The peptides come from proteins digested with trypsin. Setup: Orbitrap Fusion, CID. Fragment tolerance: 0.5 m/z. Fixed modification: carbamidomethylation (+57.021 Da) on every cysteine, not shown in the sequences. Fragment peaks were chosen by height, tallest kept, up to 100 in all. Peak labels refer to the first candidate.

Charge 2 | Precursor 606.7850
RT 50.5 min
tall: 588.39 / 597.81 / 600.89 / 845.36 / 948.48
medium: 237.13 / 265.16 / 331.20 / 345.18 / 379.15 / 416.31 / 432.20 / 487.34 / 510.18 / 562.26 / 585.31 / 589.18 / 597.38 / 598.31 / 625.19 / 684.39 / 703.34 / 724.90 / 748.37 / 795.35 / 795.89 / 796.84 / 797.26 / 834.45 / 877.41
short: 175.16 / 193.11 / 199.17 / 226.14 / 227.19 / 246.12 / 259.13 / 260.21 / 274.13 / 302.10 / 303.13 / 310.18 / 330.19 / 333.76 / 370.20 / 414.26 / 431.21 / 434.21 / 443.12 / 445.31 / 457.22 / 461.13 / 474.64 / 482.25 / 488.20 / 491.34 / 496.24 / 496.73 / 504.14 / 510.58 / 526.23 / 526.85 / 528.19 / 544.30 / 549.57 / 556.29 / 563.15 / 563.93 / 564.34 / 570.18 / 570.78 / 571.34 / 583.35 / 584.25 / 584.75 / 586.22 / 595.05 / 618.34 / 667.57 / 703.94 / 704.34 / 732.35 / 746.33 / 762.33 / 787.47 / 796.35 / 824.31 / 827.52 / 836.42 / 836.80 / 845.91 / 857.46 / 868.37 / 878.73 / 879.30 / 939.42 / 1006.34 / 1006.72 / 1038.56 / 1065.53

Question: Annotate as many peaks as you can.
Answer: 175.16 y1 | 274.13 y2 | 345.18 y3 | 416.31 y4 | 487.34 y5 | 588.39 y6 | 703.34 y7 | 834.45 y8 | 948.48 y9 | 265.16 b2 | 379.15 b3 | 510.18 b4 | 625.19 b5 | 797.26 b7 | 868.37 b8 | 939.42 b9 | 1038.56 b10 | 571.34 y6-NH3 | 237.13 a2 | 482.25 a4 | 597.81 prec-H2O++ | 488.20 y5 isotope

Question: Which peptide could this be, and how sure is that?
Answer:
  TYNMDTAAAVR - 99%

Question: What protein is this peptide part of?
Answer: Inositol oxygenase (AB1Y20_004057, A0AB34J9G8), residues 341 to 351.

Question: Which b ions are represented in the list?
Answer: b2, b3, b4, b5, b7, b8, b9 and b10.

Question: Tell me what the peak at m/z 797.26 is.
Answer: The identity of the m/z 797.26 peak is b7: the first 7 residues (TYNMDTA), charge 1+.

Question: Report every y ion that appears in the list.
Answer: y1, y2, y3, y4, y5, y6, y7, y8 and y9.